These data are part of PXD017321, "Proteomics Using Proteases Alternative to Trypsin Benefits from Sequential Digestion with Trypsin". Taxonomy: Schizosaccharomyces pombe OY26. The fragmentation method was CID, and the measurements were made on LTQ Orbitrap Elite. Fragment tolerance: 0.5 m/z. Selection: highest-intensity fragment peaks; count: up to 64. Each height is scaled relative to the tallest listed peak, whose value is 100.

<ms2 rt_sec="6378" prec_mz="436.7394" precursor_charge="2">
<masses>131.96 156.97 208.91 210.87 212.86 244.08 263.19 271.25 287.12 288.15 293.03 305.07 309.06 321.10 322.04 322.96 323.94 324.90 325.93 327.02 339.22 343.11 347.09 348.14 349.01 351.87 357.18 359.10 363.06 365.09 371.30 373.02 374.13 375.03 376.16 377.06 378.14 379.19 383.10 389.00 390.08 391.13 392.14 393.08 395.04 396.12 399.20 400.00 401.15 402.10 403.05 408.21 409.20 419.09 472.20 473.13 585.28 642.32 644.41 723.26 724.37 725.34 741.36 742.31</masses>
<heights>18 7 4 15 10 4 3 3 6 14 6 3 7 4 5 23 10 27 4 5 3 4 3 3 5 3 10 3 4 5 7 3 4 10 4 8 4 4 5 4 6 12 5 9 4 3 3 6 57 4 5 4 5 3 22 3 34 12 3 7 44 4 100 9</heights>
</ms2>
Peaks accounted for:
  131.96 y1
  288.15 y3
  401.15 y4
  644.41 y6
  343.11 b3
  472.20 b4
  585.28 b5
  642.32 b6
  741.36 b7
  723.26 b7-H2O
  724.37 b7-NH3
  402.10 y4 M+1
  473.13 b4 M+1
  725.34 b7-NH3 M+1
  742.31 b7 M+1
Leading candidate: DLNEIGVL
How sure: fairly confident
Other candidates: SPGTEIGVI - doubtful
Modifications: none
Calculated mass: 871.4651 Da
Error: -1.0 ppm
Bond coverage: 6 of 7
Protein: Heat shock protein 60, mitochondrial (hsp60, Q09864)
Organism: Schizosaccharomyces pombe
Observed mass: 871.464 Da
Order not fixed by the main ion series: D1-L2